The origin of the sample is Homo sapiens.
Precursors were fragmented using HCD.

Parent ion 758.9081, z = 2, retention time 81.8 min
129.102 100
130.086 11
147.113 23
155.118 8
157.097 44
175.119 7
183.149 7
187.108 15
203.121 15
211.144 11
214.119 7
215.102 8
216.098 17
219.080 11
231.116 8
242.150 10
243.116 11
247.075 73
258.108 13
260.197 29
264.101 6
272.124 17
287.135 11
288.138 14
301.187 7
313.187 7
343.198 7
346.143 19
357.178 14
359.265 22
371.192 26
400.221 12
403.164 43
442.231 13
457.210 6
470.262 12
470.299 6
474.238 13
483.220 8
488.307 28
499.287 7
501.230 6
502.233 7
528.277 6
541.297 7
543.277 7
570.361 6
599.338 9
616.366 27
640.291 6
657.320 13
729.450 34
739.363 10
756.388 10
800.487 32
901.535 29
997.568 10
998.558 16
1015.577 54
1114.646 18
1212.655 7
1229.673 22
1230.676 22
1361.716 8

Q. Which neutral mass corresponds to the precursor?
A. From (m/z − 1.00728) × 2 we get 1515.802 Da.

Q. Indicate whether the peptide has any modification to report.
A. No reportable modification.

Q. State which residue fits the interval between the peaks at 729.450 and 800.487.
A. gap=71.037; residue=alanine (A); residue mass=71.037

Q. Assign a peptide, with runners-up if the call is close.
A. GVMDVNTALQEVLK (firm)

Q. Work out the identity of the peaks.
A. 129.102 a2; 130.086 y1-NH3; 147.113 y1; 157.097 b2; 187.108 internal DV-CO; 203.121 internal VM-CO; 214.119 internal VN; 215.102 internal DV; 216.098 internal NT; 219.080 internal MD-CO; 231.116 internal VM; 242.150 internal LQ; 247.075 internal MD; 258.108 internal QE; 260.197 y2; 287.135 internal NTA; 288.138 b3; 313.187 internal ALQ; 346.143 internal VMD; 357.178 internal QEV; 359.265 y3; 371.192 internal LQE; 400.221 internal NTAL; 403.164 b4; 442.231 internal ALQE; 470.262 internal LQEV; 470.299 y4-H2O; 474.238 a5; 488.307 y4; 499.287 y9-H2O^2+; 502.233 b5; 599.338 y5-NH3; 616.366 y5; 729.450 y6; 800.487 y7; 901.535 y8; 997.568 y9-H2O; 998.558 y9-NH3; 1015.577 y9; 1114.646 y10; 1212.655 y11-NH3; 1229.673 y11; 1230.676 y11 isotope

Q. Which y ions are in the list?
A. y1, y2, y3, y4, y5, y6, y7, y8, y9, y10 and y11.

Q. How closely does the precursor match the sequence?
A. The calculated m/z equals 758.9056; accordingly, the error equals +3.3 ppm.

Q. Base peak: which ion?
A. m/z 129.102 is identified as a2, representing the first 2 residues (GV), charge 1+, minus CO.